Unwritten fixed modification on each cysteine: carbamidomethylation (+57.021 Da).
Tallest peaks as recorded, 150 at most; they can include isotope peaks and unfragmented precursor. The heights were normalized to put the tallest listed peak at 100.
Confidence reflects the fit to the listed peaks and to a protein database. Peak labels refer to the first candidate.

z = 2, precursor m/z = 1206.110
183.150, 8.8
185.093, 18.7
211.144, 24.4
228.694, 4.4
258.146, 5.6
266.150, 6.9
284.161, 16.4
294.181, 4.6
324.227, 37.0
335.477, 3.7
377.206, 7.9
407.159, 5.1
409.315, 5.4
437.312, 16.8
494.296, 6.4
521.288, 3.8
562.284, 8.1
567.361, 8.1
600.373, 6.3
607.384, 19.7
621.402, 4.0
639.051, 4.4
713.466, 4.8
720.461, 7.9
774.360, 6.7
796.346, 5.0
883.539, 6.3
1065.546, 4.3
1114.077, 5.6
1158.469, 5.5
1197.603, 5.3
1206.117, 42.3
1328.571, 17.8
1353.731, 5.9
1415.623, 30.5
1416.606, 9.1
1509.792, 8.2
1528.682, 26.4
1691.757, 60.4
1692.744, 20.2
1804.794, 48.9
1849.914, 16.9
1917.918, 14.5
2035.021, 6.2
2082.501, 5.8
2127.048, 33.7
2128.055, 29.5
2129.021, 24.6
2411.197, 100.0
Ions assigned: 377.206 = y3+ +TEK, 562.284 = y5+ +NA, 796.346 = y7+ +PD[Cation:Na], 1158.469 = y10+ +TCT, 1328.571 = y12+ +GL, 1415.623 = y13+ +S, 1528.682 = y14+ +L, 1691.757 = y15+ +Y, 1917.918 = y17+ +LI, 1114.077 = y20++ +VPL, 185.093 = b2+ +SP, 284.161 = b3+ +V, 494.296 = b5+ +PL, 607.384 = b6+ +L, 720.461 = b7+ +I, 883.539 = b8+ +Y, 1849.914 = b17+, 2035.021 = b19+ +NA, 258.146 = y2-H2O+, 266.150 = b3-H2O+, 1197.603 = precursor-NH3++, 1206.117 = precursor++, 183.150 = PL-CO internal, 211.144 = PL internal, 294.181 = PVP internal, 324.227 = PLL internal, 437.312 = PLLI internal, 600.373 = PLLIY internal, 713.466 = PLLIYL internal
Candidates, best first:
1. SPVPLLIYLSGLTCTPDNATEK plus a sodium ion in place of a proton (+21.982 Da), site not determined: 0.90

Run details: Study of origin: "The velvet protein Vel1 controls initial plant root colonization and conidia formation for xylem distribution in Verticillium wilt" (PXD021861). Sample source (organism): Verticillium dahliae JR2. The sample: strain: JR2; material: mycelium; medium: potato dextrose medium; time: 72 h growth; extract: GFP-Trap affinity pull-down. The proteins underwent trypsin digestion. Mass spectrometer: Q Exactive HF. Note that fragments of known charge are reported as if singly charged.